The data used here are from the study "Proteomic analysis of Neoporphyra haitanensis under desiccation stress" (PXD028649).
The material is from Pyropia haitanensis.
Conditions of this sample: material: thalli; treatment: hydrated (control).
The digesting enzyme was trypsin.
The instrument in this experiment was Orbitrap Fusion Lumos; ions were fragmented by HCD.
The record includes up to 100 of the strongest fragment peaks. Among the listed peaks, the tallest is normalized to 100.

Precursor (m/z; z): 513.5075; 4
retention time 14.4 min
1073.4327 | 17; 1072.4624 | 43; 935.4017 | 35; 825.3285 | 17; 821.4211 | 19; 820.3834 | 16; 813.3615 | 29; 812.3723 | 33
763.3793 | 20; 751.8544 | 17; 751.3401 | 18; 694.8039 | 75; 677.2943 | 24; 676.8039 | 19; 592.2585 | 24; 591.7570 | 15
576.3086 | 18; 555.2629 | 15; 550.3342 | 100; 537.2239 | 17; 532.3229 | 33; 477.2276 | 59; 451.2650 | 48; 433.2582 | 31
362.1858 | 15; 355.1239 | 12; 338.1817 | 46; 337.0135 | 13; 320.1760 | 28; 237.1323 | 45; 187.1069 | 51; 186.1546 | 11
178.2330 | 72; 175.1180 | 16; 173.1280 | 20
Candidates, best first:
#1 VHTIVISTQHDDEVSNEK - 99%
Chemical formula: C86H139N25O33
Precursor error: +2.0 ppm
Cleavages seen: 10 of 17
Measured neutral mass: 2050.001 Da
Fragment annotation:
| m/z | ion |
|---|---|
| 187.1069 | internal VS |
| 237.1323 | b(2) |
| 320.1760 | b(3)-H2O |
| 338.1817 | b(3) |
| 433.2582 | b(4)-H2O |
| 451.2650 | b(4) |
| 477.2276 | y(4) |
| 532.3229 | b(5)-H2O |
| 550.3342 | b(5) |
| 576.3086 | y(5) |
| 591.7570 | y(10)-H2O²⁺ |
| 592.2585 | y(10)-NH3²⁺ |
| 694.8039 | y(12)²⁺ |
| 751.3401 | y(13)²⁺ |
| 820.3834 | y(7) |
| 935.4017 | y(8) |
| 1072.4624 | y(9) |